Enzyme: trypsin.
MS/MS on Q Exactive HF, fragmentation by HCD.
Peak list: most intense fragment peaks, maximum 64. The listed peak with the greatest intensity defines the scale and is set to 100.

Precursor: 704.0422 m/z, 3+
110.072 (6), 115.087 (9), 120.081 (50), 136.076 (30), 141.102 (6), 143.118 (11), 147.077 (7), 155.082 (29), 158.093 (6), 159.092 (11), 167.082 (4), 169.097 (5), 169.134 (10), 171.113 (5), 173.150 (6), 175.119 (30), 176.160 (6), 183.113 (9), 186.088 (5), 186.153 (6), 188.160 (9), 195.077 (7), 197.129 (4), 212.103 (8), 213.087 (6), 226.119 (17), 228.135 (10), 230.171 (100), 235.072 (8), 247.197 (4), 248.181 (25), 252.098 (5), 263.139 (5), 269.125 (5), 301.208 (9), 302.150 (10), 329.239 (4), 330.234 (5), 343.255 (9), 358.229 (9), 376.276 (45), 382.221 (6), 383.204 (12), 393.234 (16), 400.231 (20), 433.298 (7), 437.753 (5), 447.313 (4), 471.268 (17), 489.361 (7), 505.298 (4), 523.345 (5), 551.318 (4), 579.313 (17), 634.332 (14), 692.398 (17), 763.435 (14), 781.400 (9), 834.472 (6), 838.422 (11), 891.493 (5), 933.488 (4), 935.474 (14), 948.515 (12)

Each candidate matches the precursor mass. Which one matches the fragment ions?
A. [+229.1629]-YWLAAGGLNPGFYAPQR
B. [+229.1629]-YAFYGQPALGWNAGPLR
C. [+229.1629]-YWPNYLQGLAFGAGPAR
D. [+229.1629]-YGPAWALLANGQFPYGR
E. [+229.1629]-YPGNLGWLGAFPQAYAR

(A)
A count of matched b and y ions gives 14 for A, 2 for B, 5 for C, 2 for D and 2 for E.

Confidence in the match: confident, 99%
Ions assigned: 120.08: immonium F; 136.08: immonium Y; 141.10: int AP-CO; 143.12: int GL-CO; 155.08: int PG; 158.09: y1-NH3; 159.09: immonium W; 169.10: int AP; 171.11: int GL; 175.12: y1; 186.09: int AGG; 212.10: int NP; 226.12: int PQ; 228.14: int LN; 230.17: tag ion; 269.13: int NPG; 302.15: int PGF; 382.22: y3-H2O; 383.20: y3-NH3; 393.23: b1; 400.23: y3; 471.27: y4; 551.32: a2; 579.31: b2; 634.33: y5; 692.40: b3; 763.44: b4; 781.40: y6; 834.47: b5; 838.42: y7; 891.49: b6; 935.47: y8; 948.52: b7